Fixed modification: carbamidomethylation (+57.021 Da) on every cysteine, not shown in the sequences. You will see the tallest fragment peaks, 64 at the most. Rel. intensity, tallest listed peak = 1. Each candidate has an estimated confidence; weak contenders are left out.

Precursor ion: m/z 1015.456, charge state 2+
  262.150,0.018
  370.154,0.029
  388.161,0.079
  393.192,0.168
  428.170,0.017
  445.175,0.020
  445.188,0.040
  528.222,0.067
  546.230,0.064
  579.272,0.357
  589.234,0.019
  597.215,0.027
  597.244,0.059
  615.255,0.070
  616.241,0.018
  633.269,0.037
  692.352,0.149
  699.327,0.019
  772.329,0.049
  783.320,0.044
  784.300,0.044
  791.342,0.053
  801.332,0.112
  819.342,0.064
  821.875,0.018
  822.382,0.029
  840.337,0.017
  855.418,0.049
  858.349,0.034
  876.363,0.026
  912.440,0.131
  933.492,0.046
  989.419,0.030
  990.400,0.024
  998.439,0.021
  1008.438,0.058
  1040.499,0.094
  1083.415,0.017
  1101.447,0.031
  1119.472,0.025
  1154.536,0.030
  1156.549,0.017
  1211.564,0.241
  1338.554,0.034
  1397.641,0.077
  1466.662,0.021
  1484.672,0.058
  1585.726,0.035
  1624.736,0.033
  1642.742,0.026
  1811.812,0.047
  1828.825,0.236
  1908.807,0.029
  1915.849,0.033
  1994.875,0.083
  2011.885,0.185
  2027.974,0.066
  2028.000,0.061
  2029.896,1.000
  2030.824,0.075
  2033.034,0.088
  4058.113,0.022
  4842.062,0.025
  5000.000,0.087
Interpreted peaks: y2 +SR at 262.15 | y3 +M at 393.19 | y4 +W at 579.27 | y5 +I at 692.35 | y6 +Y at 855.42 | y7 +G at 912.44 | y8 +Q at 1040.50 | y9 +N at 1154.54 | y10 +G at 1211.56 | y11 +W at 1397.64 | y11++ at 699.33 | y12 +S at 1484.67 | y13 +T at 1585.73 | y14 +G at 1642.74 | y14++ at 821.88 | y15 +W at 1828.83 | y16 +S at 1915.85 | b3 +NSW at 388.16 | b4 +G at 445.19 | b5 +T at 546.23 | b7 +SW at 819.34 | b8 +G at 876.36 | b9 +N at 990.40 | b12 +QGY at 1338.55 | y12-H2O at 1466.66 | y14-H2O at 1624.74 | b3-H2O at 370.15 | b5-H2O at 528.22 | b6-H2O at 615.26 | b6-NH3 at 616.24 | b7-H2O at 801.33 | b8-H2O at 858.35 | b10-NH3 at 1101.45 | a7 at 791.34 | precursor at 2029.90 | y14++ iso1 at 822.38
First choice: NSWGTSWGNQGYIWMSR
Chance of being right: 0.99
Modified residues: none | Calculated monoisotopic mass: 2028.8901 Da | Backbone bonds with an ion: 15 of 16 | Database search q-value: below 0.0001 | Observed mass: 2028.897 Da | Order taken from the database: S16-R17

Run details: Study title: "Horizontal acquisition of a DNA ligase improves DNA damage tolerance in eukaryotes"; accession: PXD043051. Organism: Adineta vaga. The sample: material: whole animal soluble protein extract. Protein digestion was performed with trypsin. What were the spectra measured on? timsTOF Pro.